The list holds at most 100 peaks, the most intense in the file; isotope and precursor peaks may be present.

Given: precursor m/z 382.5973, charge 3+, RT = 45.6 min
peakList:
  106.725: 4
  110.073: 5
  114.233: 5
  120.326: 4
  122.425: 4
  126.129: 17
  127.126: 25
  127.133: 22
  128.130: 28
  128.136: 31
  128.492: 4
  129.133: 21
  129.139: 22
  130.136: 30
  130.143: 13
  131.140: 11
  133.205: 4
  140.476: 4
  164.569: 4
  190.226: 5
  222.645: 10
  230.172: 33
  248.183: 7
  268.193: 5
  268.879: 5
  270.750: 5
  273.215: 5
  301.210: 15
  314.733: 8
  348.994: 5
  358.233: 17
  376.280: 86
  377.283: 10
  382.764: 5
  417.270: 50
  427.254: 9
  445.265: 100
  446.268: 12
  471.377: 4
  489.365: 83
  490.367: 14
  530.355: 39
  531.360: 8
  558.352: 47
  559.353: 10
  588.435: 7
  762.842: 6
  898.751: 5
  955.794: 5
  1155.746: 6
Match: [TMT6plex]-AGSIVLK[TMT6plex]
Reliability: 99%
Modified residues: a TMT 6/10/11-plex tag on the N-terminus and a TMT 6/10/11-plex tag on K7 | Molecular formula: C47[13C]8H98N10[15N]2O13 | Calculated monoisotopic mass: 1144.7585 Da | Precursor error: +10.0 ppm | Share of listed intensity explained: 87% | Bond coverage: 6 of 6 | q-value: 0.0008 | From protein: Actin-related protein 2/3 complex subunit 5 (Arpc5, Q9CPW4) | Position in protein: 75-81 | Precursor neutral mass: 1144.770 Da
Labelled peaks:
m/z 126.129: tag reporter
m/z 127.126: tag reporter
m/z 127.133: tag reporter
m/z 128.130: tag reporter
m/z 128.136: tag reporter
m/z 129.133: tag reporter
m/z 129.139: tag reporter
m/z 130.136: tag reporter
m/z 130.143: tag reporter
m/z 131.140: tag reporter
m/z 230.172: whole tag
m/z 273.215: a1
m/z 301.210: b1
m/z 358.233: b2
m/z 376.280: y1
m/z 377.283: y1 isotope
m/z 417.270: a3
m/z 427.254: b3-H2O
m/z 445.265: b3
m/z 446.268: b3 isotope
m/z 489.365: y2
m/z 490.367: y2 isotope
m/z 530.355: a4
m/z 531.360: a4 isotope
m/z 558.352: b4
m/z 559.353: b4 isotope
m/z 588.435: y3

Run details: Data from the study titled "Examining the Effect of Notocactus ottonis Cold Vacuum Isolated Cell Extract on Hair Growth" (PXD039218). Conditions of this sample: organism: Mus musculus; material: skin; treatment: vehicle (propylene glycol, ethanol, water); time: 1 week; fraction: 4. The digest was prepared with trypsin. Fragmentation: HCD; instrument: Q Exactive.